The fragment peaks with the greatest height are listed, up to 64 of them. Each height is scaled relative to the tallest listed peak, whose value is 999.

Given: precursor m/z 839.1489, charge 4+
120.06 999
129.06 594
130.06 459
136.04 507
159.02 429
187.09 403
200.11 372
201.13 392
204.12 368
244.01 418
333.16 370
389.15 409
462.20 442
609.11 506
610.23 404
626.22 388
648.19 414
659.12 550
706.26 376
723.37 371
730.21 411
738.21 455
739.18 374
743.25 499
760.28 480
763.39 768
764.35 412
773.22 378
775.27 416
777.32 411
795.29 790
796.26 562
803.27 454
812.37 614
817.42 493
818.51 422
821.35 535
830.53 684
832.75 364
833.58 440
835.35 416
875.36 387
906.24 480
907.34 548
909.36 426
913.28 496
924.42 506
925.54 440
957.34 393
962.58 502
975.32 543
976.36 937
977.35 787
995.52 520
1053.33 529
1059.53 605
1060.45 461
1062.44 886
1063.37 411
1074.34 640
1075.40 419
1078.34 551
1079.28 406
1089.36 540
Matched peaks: immonium F 120.06 | b8 976.36 | y19(2+) 1059.53 | y9 1078.34 | b9 1089.36 | y7 906.24 | y4 462.20 | immonium W 159.02 | y5 648.19 | y6 777.32 | y9+i 1079.28 | y3 333.16 | y2 204.12
First choice: KSE(cam)LFQADIFPDTKGDEPSLTAEEWEEGK, 35%; or KSELFQAD(cam)IFPDTKGDEPSLTAEEWEEGK, 25%
These differ only in where the modification sits.
Measured neutral mass: 3352.566 Da

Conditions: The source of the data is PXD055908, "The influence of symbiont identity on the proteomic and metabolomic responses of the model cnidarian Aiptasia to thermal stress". Material from Exaiptasia diaphana was analysed. Sample conditions: material: host tissue fraction (symbionts removed). Enzyme used for proteolysis: trypsin. Instrument: Orbitrap Fusion Lumos; fragmentation: HCD. Low-resolution MS/MS; allow 0.5 m/z on fragment masses.